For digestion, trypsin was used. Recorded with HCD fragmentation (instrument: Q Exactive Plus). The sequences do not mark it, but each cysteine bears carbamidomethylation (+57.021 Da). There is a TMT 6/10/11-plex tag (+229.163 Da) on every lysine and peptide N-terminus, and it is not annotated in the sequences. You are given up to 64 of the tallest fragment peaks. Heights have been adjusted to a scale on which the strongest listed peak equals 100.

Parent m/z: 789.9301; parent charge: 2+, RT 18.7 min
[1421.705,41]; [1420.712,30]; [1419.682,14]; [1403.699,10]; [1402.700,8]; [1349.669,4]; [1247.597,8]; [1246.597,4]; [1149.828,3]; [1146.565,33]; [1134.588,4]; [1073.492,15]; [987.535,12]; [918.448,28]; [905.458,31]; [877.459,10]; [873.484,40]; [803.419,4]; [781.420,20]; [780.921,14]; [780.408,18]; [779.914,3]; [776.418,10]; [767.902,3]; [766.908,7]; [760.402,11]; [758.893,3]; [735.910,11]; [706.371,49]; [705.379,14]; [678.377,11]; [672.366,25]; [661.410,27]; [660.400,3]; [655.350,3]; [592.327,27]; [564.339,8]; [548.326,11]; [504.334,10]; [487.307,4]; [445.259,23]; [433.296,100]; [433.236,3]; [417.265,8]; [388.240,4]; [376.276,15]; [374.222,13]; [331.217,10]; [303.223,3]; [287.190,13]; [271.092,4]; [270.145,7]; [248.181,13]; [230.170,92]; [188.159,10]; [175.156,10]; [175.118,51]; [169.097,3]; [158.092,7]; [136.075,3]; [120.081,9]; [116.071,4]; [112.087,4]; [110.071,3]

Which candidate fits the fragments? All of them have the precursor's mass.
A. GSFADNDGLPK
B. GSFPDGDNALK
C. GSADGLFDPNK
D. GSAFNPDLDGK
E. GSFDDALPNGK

Best fit: D
b and y ions matched in the spectrum: 5 for A, 3 for B, 6 for C, 15 for D and 5 for E.

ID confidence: 0.99
Peak labels: Imm-F at 120.081, cleaved tag at 230.170, b1 at 287.190, b2 at 374.222, y1 at 376.276, a3 at 417.265, y2 at 433.296, b3 at 445.259, y3 at 548.326, b4 at 592.327, y4 at 661.410, a5 at 678.377, b5 at 706.371, p-H2O^2 at 780.921, p-NH3^2 at 781.420, b6 at 803.419, y6 at 873.484, b7 at 918.448, y7 at 987.535, y8 at 1134.588, b9 at 1146.565